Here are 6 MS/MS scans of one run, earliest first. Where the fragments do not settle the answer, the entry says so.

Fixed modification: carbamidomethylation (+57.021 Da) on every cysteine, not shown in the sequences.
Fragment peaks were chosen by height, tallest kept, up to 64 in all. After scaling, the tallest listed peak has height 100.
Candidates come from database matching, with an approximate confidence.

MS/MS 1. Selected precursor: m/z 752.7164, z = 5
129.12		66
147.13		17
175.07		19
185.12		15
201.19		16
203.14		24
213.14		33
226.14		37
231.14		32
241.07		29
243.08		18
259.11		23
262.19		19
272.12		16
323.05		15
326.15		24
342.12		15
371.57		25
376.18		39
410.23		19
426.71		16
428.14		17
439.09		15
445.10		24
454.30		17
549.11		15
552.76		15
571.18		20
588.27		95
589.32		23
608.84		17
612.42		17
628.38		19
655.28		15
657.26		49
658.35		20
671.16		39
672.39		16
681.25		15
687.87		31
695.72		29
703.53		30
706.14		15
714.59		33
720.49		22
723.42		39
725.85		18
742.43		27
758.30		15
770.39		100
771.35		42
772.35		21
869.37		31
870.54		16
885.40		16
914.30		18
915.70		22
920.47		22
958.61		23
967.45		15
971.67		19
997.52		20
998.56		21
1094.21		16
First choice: SDNKPDIVEEETEENKEDDSNNDKEST(ph)PDNDK
Confidence: 80%
Alternatives: SDNKPDIVEEETEENKEDDSNNDKES(ph)TPDNDK (prob. 15%)
Protein's organism: Saccharomyces cerevisiae
Observed mass: 3758.546 Da
Ions assigned under the best match: b7 (770.39), y5 (588.27), y1-H2O (129.12), b6 (657.26), b7 M+1 (771.35), y3 (376.18), y13-H3PO4^2 (723.42), b8 (869.37), b4 (445.10), b2 (203.14), y5 M+1 (589.32), b9 (998.56), b6 M+1 (658.35), y5-NH3 (571.18), a2 (175.07), y2 (262.19), b4-NH3 (428.14), y1 (147.13), b8 M+1 (870.54), b2-H2O (185.12), y7-H3PO4 (758.30)

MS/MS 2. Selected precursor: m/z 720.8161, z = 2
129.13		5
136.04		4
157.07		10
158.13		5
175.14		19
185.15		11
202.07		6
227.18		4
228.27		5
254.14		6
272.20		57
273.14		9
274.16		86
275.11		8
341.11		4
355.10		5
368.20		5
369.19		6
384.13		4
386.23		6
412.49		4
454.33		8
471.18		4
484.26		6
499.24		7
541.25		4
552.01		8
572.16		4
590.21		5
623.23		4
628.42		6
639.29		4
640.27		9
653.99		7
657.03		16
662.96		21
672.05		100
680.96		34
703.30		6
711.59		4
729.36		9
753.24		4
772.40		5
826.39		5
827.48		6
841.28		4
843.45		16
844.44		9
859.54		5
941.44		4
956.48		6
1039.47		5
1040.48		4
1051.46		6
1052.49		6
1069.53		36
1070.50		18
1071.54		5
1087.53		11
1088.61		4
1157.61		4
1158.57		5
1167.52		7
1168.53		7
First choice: (pyro)-QESRSS(ph)LSNDVR
Confidence: 50%
Alternatives: (pyro)-QESRS(ph)SLSNDVR (prob. 40%)
Protein's organism: Saccharomyces cerevisiae
Observed mass: 1439.618 Da
Ions assigned under the best match: parent-H3PO4^2 (672.05), y2 (274.16), b10-H3PO4 (1069.53), y1 (175.14), b10-H3PO4 M+1 (1070.50), y1-H2O (157.07), b6-H3PO4 (640.27), b11-H3PO4 (1168.53), b10 (1167.52), y6 (703.30), b4 (484.26), y7-H3PO4 (772.40), y5 (590.21), y8-H3PO4 (859.54), b7-H3PO4 (753.24)

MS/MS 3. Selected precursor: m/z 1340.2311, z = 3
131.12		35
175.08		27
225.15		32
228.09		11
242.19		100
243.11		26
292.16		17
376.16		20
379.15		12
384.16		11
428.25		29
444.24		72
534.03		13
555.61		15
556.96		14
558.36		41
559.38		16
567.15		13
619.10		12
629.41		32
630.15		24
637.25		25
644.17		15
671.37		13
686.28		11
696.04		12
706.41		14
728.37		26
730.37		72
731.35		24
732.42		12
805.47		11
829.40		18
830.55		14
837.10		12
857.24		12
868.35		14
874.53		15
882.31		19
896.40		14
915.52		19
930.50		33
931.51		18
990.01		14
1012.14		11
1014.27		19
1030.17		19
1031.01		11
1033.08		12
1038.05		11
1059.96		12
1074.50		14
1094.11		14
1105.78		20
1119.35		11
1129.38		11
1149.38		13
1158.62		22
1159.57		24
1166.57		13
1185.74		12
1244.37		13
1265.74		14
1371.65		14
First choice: LQINDSDNDNDDNNNDNNKGDGNDDDNNTVTANPTAR
Confidence: 90%
Modifications: none
Molecular formula: C152H236N54O75
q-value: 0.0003
Protein's organism: Saccharomyces cerevisiae
Observed mass: 4017.671 Da
Ions assigned: b2 (242.19), y7 (730.37), y4 (444.24), y5 (558.36), y9 (930.50), b2-NH3 (225.15), y6 (629.41), y1 (175.08), y7 M+1 (731.35), y22^2 (1159.57), y11 (1158.62), y9 M+1 (931.51), y8 (829.40), y5 M+1 (559.38), y13-NH3 (1371.65), b6 (671.37), b11 (1244.37), b10 (1129.38)

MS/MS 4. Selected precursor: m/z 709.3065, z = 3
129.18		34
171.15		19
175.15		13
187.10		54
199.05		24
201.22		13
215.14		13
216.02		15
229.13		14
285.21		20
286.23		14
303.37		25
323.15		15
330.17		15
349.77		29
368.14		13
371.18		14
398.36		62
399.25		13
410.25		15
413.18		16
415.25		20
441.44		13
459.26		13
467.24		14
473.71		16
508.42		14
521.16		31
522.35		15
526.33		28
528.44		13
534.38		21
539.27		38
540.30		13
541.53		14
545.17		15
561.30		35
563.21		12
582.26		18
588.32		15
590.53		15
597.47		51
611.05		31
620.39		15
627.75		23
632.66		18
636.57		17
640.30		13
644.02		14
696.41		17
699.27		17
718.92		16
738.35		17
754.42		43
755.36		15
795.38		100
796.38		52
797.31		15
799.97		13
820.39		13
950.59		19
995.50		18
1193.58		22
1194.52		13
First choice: ESIS(ph)GT(ph)PTPTSIPHEEQR
Confidence: 40%
Alternatives: ES(ph)ISGT(ph)PTPTSIPHEEQR (prob. 40%); ES(ph)IS(ph)GTPTPTSIPHEEQR (prob. 5%); anything else (prob. 15%)
Protein's organism: Saccharomyces cerevisiae
Observed mass: 2124.898 Da
Ions assigned under the best match: y6 (795.38), y6^2 (398.36), y6 M+1 (796.38), y10^2 (597.47), y4 (561.30), y5^2 (349.77), b2-H2O (199.05), y10 (1193.58), y2-H2O (285.21), y3-NH3 (415.25), y8 (995.50), y12^2 (696.41), b3 (330.17), y10 M+1 (1194.52), y1 (175.15)

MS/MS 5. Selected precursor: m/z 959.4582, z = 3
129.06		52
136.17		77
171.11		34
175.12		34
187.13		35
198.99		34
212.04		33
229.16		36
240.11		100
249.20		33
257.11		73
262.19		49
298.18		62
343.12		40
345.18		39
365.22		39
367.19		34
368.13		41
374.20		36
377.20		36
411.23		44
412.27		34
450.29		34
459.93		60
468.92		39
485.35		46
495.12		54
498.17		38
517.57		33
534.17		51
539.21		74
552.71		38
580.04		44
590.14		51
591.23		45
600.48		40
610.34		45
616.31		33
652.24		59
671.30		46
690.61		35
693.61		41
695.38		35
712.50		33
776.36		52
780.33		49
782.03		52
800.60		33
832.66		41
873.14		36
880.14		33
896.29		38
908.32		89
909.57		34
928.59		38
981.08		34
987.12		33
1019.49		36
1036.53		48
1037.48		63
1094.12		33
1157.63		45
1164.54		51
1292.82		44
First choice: NNS(ph)LTTQNNIYLQQQQQQLYNSR
Confidence: 45%
Alternatives: NNSLT(ph)TQNNIYLQQQQQQLYNSR (prob. 20%); NNSLTTQNNIY(ph)LQQQQQQLYNSR (prob. 15%); NNSLTT(ph)QNNIYLQQQQQQLYNSR (prob. 15%)
Protein's organism: Saccharomyces cerevisiae
Observed mass: 2875.353 Da
Ions assigned under the best match: y7 (908.32), immonium Y (136.17), y4 (539.21), y5 (652.24), y9 (1164.54), y6 (780.33), y2 (262.19), y8 (1036.53), y10 (1292.82), a3 (368.13), y16^2 (1019.49), b2 (229.16), y1 (175.12)

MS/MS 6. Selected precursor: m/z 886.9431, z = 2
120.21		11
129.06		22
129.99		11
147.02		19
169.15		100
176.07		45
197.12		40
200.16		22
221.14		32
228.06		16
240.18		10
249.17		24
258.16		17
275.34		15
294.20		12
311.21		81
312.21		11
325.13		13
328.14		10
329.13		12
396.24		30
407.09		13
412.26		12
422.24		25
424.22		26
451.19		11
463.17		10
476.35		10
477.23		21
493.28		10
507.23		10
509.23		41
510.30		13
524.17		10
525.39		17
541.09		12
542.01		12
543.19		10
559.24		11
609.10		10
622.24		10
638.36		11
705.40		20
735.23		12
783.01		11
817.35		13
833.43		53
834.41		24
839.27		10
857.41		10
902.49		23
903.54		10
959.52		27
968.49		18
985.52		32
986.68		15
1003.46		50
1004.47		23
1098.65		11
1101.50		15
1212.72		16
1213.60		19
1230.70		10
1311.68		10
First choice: FTPVNITS(ph)PNLSFQK
Confidence: 95%
Alternatives: FTPVNIT(ph)SPNLSFQK (prob. 5%)
Modifications: phosphorylation on S8
Molecular formula: C78H122N19O26P
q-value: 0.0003
Protein's organism: Saccharomyces cerevisiae
Observed mass: 1771.872 Da
Ions assigned under the best match: y7 (833.43), y9-H3PO4 (1003.46), y4 (509.23), a2 (221.14), y3 (422.24), b2 (249.17), y7 M+1 (834.41), y8-H3PO4 (902.49), y9-H3PO4 M+1 (1004.47), y1-H2O (129.06), y1 (147.02), y2-NH3 (258.16), y9 (1101.50), y4 M+1 (510.30), b5 (559.24), y5 (622.24), b3-H2O (328.14), y11-H3PO4 (1230.70), y8-H3PO4 M+1 (903.54)

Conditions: Source species: Saccharomyces cerevisiae. Digest: trypsin. Measured on Orbitrap Fusion Lumos. Expect fragment mass errors of up to 0.5 m/z.